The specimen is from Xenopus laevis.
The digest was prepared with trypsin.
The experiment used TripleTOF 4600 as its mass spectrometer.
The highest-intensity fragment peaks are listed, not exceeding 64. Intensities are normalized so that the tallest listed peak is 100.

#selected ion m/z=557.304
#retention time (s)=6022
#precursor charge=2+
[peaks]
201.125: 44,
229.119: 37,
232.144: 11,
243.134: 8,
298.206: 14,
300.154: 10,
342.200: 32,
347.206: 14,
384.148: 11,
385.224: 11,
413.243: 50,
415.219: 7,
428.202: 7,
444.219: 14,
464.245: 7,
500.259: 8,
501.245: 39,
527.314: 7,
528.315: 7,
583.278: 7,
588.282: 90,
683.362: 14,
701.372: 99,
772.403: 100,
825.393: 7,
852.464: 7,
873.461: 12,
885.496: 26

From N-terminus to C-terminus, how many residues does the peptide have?
A total of 11 residues.

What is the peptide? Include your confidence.
DLLALSGPDGR (confidence 99%)

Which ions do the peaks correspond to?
{"772.403": "y(8)", "701.372": "y(7)", "588.282": "y(6)", "413.243": "b(4)", "201.125": "a(2)", "501.245": "y(5)", "229.119": "b(2)", "342.200": "b(3)", "885.496": "y(9)", "444.219": "y(4)", "683.362": "y(7)-18", "232.144": "y(2)"}

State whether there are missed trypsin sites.
No site was missed.

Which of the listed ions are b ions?
b2, b3 and b4.

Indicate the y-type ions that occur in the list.
y2, y4, y5, y6, y7, y8 and y9.